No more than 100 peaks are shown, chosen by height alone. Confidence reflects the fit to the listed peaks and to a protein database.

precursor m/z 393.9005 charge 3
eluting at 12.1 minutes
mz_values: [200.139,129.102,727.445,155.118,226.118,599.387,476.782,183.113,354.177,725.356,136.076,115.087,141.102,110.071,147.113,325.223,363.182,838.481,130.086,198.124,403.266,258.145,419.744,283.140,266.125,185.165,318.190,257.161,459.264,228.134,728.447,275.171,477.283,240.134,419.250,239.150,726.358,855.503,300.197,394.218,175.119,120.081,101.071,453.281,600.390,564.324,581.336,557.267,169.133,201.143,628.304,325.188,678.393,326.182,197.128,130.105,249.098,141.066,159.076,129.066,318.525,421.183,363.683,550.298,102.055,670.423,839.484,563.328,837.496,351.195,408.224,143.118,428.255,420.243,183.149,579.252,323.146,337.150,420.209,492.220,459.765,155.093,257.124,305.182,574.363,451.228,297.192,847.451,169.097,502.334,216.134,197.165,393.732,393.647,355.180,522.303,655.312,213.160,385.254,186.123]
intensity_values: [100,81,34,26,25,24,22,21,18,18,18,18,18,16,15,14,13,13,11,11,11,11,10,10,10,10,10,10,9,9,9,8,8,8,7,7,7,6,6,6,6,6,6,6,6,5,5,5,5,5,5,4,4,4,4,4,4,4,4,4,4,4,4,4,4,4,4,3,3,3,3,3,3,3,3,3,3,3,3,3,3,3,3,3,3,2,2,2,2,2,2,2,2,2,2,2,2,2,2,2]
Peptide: NIPQGAPVKQK, probability 99%
Precursor mass error: +2.1 ppm
Share of listed intensity explained: 59%
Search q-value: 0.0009
From protein: NAD(P) transhydrogenase, mitochondrial (NNT, Q13423)
Organism: Homo sapiens
Precursor neutral mass: 1178.680 Da
Fragment matches:
147.113,y1 +K
275.171,y2 +Q
403.266,y3 +K
502.334,y4 +V
599.387,y5 +P
300.197,y5^2+
670.423,y6 +A
727.445,y7 +G
855.503,y8 +Q
428.255,y8^2+
476.782,y9^2+ +P
318.190,y9^3+
228.134,b2 +NI
325.188,b3 +P
129.102,y1-H2O
130.086,y1-NH3
257.161,y2-H2O
258.145,y2-NH3
385.254,y3-H2O
838.481,y8-NH3
419.744,y8-NH3^2+
200.139,a2
297.192,a3
226.118,int GAP
257.124,int QGA
283.140,int PQG
325.223,int PVK
354.177,int PQGA
451.228,int PQGAP
453.281,int PVKQ
550.298,int PQGAPV
101.071,Q immonium
130.105,y1-H2O isotope
201.143,a2 isotope
318.525,y9^3+ isotope
355.180,int PQGA isotope
420.243,y8-NH3^2+ isotope
477.283,y9^2+ isotope
600.390,y5 isotope
728.447,y7 isotope
839.484,y8-NH3 isotope

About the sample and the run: This sample is of Homo sapiens origin. Proteolysis was carried out with trypsin. MS/MS on Q Exactive, fragmentation by HCD.